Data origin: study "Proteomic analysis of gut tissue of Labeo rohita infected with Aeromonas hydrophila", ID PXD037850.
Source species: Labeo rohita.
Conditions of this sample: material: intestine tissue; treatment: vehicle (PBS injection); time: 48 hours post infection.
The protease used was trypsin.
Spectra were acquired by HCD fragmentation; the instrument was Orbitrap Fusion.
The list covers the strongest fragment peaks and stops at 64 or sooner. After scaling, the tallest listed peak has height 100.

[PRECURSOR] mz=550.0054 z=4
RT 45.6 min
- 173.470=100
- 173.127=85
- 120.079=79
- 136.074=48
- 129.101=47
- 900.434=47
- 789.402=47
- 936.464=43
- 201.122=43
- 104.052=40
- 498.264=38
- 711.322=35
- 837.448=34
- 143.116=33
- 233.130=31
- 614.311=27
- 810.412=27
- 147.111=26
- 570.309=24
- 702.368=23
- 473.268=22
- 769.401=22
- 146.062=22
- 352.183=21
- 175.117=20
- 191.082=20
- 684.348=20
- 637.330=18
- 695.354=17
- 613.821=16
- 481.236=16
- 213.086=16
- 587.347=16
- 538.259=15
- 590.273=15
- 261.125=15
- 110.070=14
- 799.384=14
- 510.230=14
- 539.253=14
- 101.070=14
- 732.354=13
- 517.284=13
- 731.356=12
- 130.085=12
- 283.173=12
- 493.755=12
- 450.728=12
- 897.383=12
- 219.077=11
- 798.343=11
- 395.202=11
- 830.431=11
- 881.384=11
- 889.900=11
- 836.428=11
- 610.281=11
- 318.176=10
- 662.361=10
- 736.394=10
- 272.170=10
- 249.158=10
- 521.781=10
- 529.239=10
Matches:
  MSSIGGHSGDFGQFSDTGPGKK [90%]
Mods: none
Calculated mass: 2195.9906 Da
Bond coverage: 7 of 21
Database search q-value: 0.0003
Peak annotations: 101.070 is imm Q; 104.052 is imm M; 110.070 is imm H; 120.079 is imm F; 129.101 is y1-H2O; 130.085 is y1-NH3; 147.111 is y1; 191.082 is a2; 219.077 is b2; 283.173 is internal PGK; 395.202 is y8^2; 570.309 is y6-NH3; 587.347 is y6; 684.348 is y7-H2O; 702.368 is y7; 789.402 is y8; 881.384 is y18-NH3^2; 889.900 is y18^2; 936.464 is y9